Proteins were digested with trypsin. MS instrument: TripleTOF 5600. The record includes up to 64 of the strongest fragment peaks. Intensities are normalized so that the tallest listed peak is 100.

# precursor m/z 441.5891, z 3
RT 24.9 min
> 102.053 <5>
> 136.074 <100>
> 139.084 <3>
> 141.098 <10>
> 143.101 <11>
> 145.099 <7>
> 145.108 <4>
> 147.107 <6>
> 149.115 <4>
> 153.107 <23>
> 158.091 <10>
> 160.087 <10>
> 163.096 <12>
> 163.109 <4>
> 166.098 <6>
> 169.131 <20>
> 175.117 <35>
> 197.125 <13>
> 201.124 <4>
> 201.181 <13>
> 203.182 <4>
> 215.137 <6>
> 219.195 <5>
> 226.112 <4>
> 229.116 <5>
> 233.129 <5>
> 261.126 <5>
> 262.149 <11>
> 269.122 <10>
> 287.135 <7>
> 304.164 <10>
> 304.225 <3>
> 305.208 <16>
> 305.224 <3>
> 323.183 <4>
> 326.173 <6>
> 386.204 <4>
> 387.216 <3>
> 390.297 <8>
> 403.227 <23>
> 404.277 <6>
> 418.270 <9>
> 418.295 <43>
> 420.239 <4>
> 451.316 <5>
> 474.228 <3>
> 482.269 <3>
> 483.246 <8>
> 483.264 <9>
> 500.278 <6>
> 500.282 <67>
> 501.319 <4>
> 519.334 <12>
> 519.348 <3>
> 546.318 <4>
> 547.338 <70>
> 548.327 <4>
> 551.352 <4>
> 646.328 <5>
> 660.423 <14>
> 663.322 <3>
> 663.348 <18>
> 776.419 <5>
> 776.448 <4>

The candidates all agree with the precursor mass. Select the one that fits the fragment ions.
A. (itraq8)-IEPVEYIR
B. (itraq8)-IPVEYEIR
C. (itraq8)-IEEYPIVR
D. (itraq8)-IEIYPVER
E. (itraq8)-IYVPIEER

(itraq8)-IEIYPVER, option D. Ion matches (b and y): 4 for A, 2 for B, 4 for C, 9 for D and 3 for E.

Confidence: near certain, 99%
Marked peaks: E immonium = 102.053; Y immonium = 136.074; y1-NH3+ = 158.091; y1+ = 175.117; VE-CO internal = 201.124; VE internal = 229.116; y2-NH3+ = 287.135; y2+ = 304.164; PVE internal = 326.173; y3-NH3+ = 386.204; a1+ = 390.297; y3+ = 403.227; b1+ = 418.295; y4-H2O+ = 482.269; y4-NH3+ = 483.264; y4+ = 500.282; a2+ = 519.348; b2+ = 547.338; y5-NH3+ = 646.328; b3+ = 660.423; y5+ = 663.348; y6+ = 776.419